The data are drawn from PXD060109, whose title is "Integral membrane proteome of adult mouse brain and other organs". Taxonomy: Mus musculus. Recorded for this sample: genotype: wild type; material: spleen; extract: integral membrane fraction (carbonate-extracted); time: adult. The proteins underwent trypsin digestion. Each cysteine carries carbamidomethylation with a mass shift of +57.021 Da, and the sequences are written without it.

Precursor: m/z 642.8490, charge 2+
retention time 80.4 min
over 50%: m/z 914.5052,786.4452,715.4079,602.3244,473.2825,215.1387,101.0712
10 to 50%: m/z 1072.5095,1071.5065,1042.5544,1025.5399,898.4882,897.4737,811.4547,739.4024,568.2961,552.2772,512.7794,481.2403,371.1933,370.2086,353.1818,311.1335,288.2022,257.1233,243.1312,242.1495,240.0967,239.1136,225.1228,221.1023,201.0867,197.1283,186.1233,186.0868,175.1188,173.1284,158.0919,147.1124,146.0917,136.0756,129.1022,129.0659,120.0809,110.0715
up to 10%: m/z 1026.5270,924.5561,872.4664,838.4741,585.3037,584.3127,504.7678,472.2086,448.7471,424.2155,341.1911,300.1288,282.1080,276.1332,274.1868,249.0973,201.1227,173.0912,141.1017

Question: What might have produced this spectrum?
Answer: ELQQALEGQLR [99%]

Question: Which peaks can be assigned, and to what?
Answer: 175.1188 y1 +R | 288.2022 y2 +L | 473.2825 y4 +GQ | 602.3244 y5 +E | 715.4079 y6 +L | 786.4452 y7 +A | 914.5052 y8 +Q | 1042.5544 y9 +Q | 243.1312 b2 +EL | 371.1933 b3 +Q | 158.0919 y1-17 | 584.3127 y5-18 | 585.3037 y5-17 | 897.4737 y8-17 | 448.7471 y8-18(2+) | 1025.5399 y9-17 | 512.7794 y9-18(2+) | 225.1228 b2-18 | 353.1818 b3-18 | 481.2403 b4-18 | 552.2772 b5-18 | 215.1387 a2 | 186.0868 internal-GQ | 242.1495 internal-LQ | 257.1233 internal-QQ | 370.2086 internal-LQQ | 101.0712 immonium Q

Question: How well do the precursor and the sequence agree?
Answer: Since the calculated m/z is 642.8490, the error works out to +0.1 ppm.